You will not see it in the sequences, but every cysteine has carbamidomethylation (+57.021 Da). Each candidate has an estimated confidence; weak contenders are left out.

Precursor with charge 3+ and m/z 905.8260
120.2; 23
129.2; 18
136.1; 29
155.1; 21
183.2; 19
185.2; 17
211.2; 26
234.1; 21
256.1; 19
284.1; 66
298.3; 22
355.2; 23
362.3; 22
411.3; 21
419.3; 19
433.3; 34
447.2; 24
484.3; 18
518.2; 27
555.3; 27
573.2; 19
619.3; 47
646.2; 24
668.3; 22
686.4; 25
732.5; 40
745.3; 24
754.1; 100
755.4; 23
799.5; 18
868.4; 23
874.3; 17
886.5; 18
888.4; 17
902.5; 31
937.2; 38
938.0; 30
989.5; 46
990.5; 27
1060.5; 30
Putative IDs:
1) LSATLEALSPLLPGEYASGIIWAQSK (fairly high)
Monoisotopic mass: 2714.4531 Da | Error: +1.1 ppm | Explained intensity: 52% | Backbone bonds with an ion: 12 of 25 | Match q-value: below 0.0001 | Precursor neutral mass: 2714.456 Da | Residues whose order the peaks leave open: L1-A7, P10-L12, P13-Y16, G19-I20, S25-K26
Peak assignments:
  754.1 y14++
  619.3 y5+
  989.5 y9+
  732.5 y6+
  433.3 y4+
  902.5 y8+
  1060.5 y10+
  136.1 imm(Y)
  990.5 y9+ isotope
  686.4 b7+
  355.2 b4-H2O+
  868.4 b9-H2O+
  362.3 y3+
  668.3 b7-H2O+
  234.1 y2+
  183.2 b2-H2O+
  886.5 b9+
  799.5 b8+

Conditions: This sample is of Salmonella phage SPN3US origin. Conditions of this sample: material: cells; medium: M9CA medium with glucose. Proteins were cut into peptides with trypsin. The instrument used was Orbitrap Fusion Lumos. Fragment masses are of low resolution, good to about 0.5 m/z.